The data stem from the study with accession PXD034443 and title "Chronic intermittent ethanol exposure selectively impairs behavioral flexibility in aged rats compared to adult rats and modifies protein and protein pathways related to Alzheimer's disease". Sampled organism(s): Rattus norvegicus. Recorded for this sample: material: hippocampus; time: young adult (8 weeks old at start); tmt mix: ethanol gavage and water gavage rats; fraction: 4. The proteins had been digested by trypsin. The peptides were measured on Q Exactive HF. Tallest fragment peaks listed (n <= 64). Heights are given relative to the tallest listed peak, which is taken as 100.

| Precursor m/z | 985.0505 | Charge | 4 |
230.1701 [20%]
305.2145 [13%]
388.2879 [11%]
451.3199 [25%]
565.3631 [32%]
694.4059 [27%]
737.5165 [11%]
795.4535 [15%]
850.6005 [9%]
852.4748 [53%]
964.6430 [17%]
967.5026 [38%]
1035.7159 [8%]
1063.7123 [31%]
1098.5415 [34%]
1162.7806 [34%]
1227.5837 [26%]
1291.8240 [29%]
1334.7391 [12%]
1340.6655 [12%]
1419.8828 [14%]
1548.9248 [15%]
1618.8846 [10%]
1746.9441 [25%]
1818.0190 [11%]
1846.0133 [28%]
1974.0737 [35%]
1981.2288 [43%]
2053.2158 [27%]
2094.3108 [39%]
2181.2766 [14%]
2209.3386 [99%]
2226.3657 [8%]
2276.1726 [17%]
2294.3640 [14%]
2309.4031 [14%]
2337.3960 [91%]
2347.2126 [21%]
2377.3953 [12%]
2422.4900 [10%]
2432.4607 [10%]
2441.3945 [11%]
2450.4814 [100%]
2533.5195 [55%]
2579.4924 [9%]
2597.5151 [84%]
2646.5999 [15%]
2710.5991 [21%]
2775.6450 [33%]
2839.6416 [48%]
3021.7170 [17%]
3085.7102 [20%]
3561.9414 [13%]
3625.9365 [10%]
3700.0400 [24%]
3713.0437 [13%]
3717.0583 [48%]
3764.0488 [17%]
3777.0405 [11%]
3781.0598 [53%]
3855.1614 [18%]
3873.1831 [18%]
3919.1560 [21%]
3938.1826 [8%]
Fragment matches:
m/z 451.32: y1 +K[TMTpro]
m/z 565.36: y2 +N
m/z 694.41: y3 +E
m/z 795.45: y4 +T
m/z 852.47: y5 +G
m/z 967.50: y6 +D
m/z 1098.54: y7 +M
m/z 1227.58: y8 +E
m/z 1340.67: y9 +I
m/z 737.52: b1 +[TMTpro]-K[TMTpro]
m/z 850.60: b2 +L
m/z 964.64: b3 +N
m/z 1063.71: b4 +V
m/z 1162.78: b5 +V
m/z 1291.82: b6 +E
m/z 1419.88: b7 +Q
m/z 1548.92: b8 +E
m/z 1981.23: b9 +K[TMTpro]
m/z 2094.31: b10 +I
m/z 2209.34: b11 +D
m/z 2337.40: b12 +Q
m/z 2450.48: b13 +L
m/z 2597.52: b14 +M[Oxidation]
m/z 2710.60: b15 +I
m/z 2839.64: b16 +E
m/z 3085.71: b18 +MD
m/z 2432.46: b13-H2O
m/z 2533.52: b14-CH4SO
m/z 2579.49: b14-H2O
m/z 2646.60: b15-CH4SO
m/z 2775.65: b16-CH4SO
m/z 3021.72: b18-CH4SO
m/z 1035.72: a4
m/z 2309.40: a12
m/z 2422.49: a13
m/z 305.21: cleaved tag
Peptide candidates:
  [TMTpro]-K[TMTpro]LNVVEQEK[TMTpro]IDQLM[Oxidation]IEMDGTENK[TMTpro] (prob. 99%)
Calculated monoisotopic mass: 3936.1694 Da
Share of listed intensity explained: 68%
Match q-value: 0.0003
Neutral mass: 3936.173 Da
Order taken from the database: none